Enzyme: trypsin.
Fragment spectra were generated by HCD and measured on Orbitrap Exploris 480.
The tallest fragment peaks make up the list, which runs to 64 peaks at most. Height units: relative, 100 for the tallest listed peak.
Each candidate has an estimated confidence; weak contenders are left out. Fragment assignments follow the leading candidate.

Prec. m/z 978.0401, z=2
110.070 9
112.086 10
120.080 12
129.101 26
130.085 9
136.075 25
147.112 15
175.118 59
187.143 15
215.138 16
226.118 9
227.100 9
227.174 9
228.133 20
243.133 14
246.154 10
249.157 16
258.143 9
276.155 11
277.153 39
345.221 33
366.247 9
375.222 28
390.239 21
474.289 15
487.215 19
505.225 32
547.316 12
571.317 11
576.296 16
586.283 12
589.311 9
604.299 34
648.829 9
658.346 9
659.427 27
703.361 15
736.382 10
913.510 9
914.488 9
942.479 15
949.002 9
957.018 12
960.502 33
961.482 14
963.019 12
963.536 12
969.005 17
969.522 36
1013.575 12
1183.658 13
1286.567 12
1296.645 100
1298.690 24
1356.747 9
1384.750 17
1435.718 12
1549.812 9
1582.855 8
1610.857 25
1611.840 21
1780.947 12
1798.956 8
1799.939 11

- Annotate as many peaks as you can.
  imm(R-17) at 112.086; imm(Y) at 136.075; y1 at 175.118; int. PQ at 226.118; int. PE at 227.100; int. II at 227.174; y2 at 246.154; a2 at 249.157; b2 at 277.153; y3 at 345.221; b3 at 390.239; y5 at 571.317; y12^2 at 648.829; y6 at 658.346; b5 at 659.427; prec-17^2 at 969.522; b8 at 1013.575; y12 at 1296.645; a12 at 1356.747; b12 at 1384.750; y13-17 at 1435.718; a14 at 1582.855; b14 at 1610.857; b16 at 1780.947

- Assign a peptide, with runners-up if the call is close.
  YIILRPQEVANSPEVAR (near certain)

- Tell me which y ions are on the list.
  y1, y2, y3, y5, y6 and y12.

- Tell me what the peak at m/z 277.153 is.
  Assignment for m/z 277.153: b2, i.e. the first 2 residues (YI), charge 1+.

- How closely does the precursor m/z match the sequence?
  theoretical_mz=978.0391; error=+1.0 ppm.